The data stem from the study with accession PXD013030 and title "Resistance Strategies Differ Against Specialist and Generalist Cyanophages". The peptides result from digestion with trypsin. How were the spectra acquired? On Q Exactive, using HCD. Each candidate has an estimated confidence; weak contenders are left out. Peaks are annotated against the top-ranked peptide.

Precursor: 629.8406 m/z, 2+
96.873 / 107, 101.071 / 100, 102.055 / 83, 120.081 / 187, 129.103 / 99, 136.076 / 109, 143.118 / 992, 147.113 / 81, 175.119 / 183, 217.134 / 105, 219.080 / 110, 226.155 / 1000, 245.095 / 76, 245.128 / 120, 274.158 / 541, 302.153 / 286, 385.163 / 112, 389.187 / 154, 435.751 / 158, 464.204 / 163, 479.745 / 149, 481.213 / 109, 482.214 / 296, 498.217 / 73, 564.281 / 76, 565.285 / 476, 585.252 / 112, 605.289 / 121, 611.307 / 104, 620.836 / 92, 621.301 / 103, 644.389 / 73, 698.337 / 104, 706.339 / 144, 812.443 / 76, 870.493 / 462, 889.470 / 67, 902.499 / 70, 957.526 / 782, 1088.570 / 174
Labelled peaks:
| m/z | ion |
|---|---|
| 102.055 | immonium E |
| 129.103 | y1-H2O |
| 143.118 | a1 |
| 147.113 | y1 |
| 219.080 | internal MS |
| 274.158 | a2 |
| 302.153 | b2 |
| 389.187 | b3 |
| 435.751 | y8^2+ |
| 498.217 | internal PEAEA |
| 611.307 | internal PEAEAI |
| 620.836 | parent-H2O^2+ |
| 870.493 | y8 |
| 957.526 | y9 |
| 1088.570 | y10 |
Potential peptides:
  (cam)-LMSPEAEAILK 0.80
  none of these 0.20